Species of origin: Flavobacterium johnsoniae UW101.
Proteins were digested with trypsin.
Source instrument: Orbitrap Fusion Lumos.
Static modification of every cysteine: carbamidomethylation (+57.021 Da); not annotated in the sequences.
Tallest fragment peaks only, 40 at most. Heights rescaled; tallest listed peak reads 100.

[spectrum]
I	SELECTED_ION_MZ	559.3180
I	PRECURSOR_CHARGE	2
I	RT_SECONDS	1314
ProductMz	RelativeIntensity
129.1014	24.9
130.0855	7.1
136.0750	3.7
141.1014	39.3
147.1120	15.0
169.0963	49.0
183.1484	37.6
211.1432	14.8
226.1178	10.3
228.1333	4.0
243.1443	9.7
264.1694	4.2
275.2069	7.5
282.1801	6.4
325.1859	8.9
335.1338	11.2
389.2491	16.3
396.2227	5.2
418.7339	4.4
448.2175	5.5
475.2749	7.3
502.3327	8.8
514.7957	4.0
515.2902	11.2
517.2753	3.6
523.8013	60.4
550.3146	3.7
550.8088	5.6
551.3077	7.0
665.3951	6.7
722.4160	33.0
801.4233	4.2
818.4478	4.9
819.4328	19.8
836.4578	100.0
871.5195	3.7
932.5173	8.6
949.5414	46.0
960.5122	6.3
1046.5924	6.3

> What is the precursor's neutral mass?
Applying (m/z − 1.00728) × 2 yields 1116.621 Da.

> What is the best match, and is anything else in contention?
APINGYINKK
Chance of being right: 99%
Other candidates: nothing close

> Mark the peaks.
y1-H2O = 129.1014, y1-NH3 = 130.0855, imm. Y = 136.0750, a2 = 141.1014, y1 = 147.1120, b2 = 169.0963, internal PI-CO = 183.1484, internal PI = 211.1432, internal IN = 228.1333, internal NK = 243.1443, b3-H2O = 264.1694, y2 = 275.2069, b3 = 282.1801, internal PIN = 325.1859, internal NGY = 335.1338, y3 = 389.2491, b4 = 396.2227, y7^2+ = 418.7339, internal INGY = 448.2175, y8^2+ = 475.2749, y4 = 502.3327, y9-NH3^2+ = 515.2902, y9^2+ = 523.8013, precursor-H2O^2+ = 550.3146, precursor-NH3^2+ = 550.8088, precursor-NH3^2+ isotope = 551.3077, y5 = 665.3951, y6 = 722.4160, y7-NH3 = 819.4328, y7 = 836.4578, y8-NH3 = 932.5173, y8 = 949.5414, y9 = 1046.5924

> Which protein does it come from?
Efflux transporter, RND family, MFP subunit (Fjoh_1267, A5FKH6), residues 169 to 178.

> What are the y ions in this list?
y1, y2, y3, y4, y5, y6, y7, y8 and y9.